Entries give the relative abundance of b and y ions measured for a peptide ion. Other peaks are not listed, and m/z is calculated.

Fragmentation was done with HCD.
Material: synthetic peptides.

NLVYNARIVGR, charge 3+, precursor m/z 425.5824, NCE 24
<peaks>
228.134	8 <b2>
327.203	3 <b3>
336.219	2 <y6^2>
393.241	5 <y7^2>
474.772	53 <y8^2>
524.307	100 <y9^2>
580.849	7 <y10^2>
</peaks>

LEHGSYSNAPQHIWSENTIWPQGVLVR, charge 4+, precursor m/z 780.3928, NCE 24
<peaks>
175.119	2 <y1>
274.187	1 <y2>
380.193	2 <b3>
384.740	58 <y7^2>
387.271	3 <y3>
477.780	39 <y8^2>
480.215	1 <b9^2>
543.361	10 <y5>
650.962	1 <b17^3>
661.300	1 <b12^2>
671.420	7 <y6>
684.645	22 <b18^3>
717.842	3 <b13^2>
768.473	100 <y7>
784.366	12 <b20^3>
810.881	6 <b14^2>
854.397	3 <b15^2>
888.385	1 <b8>
918.919	8 <b16^2>
954.552	42 <y8>
959.422	3 <b9>
975.940	11 <b17^2>
1026.464	30 <b18^2>
1067.636	2 <y9>
1083.006	32 <b19^2>
1176.046	8 <b20^2>
1434.676	1 <b13>
</peaks>

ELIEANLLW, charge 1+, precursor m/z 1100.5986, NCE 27
<peaks>
205.097	2 <y1>
243.134	20 <b2>
318.181	7 <y2>
356.218	20 <b3>
485.261	14 <b4>
545.308	2 <y4>
556.298	16 <b5>
670.341	58 <b6>
783.425	100 <b7>
896.509	19 <b8>
</peaks>

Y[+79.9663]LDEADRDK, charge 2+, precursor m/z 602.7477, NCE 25
<peaks>
147.113	22 <y1>
262.140	12 <y2>
357.121	69 <b2>
367.177	10 <y6^2>
418.241	43 <y3>
424.691	100 <y7^2>
472.148	22 <b3>
481.233	33 <y8^2>
533.268	34 <y4>
601.191	17 <b4>
604.305	61 <y5>
672.228	9 <b5>
733.348	65 <y6>
787.255	14 <b6>
848.374	96 <y7>
943.356	10 <b7>
1058.383	35 <b8>
</peaks>

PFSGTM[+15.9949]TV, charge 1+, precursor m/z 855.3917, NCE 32
<peaks>
219.134	13 <y2>
245.128	100 <b2>
332.160	81 <b3>
366.169	52 <y3>
389.182	41 <b4>
467.217	24 <y4>
490.230	67 <b5>
524.238	10 <y5>
611.271	37 <y6>
637.265	33 <b6>
738.313	23 <b7>
758.339	17 <y7>
</peaks>

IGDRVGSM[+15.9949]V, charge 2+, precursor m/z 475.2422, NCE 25
<peaks>
118.086	17 <y1>
171.113	13 <b2>
265.122	22 <y2>
286.140	4 <b3>
343.185	3 <b7^2>
352.154	8 <y3>
409.175	10 <y4>
416.703	100 <b8^2>
442.241	19 <b4>
508.244	7 <y5>
541.309	23 <b5>
598.331	20 <b6>
664.345	5 <y6>
685.363	33 <b7>
779.372	24 <y7>
832.398	46 <b8>
836.393	91 <y8>
</peaks>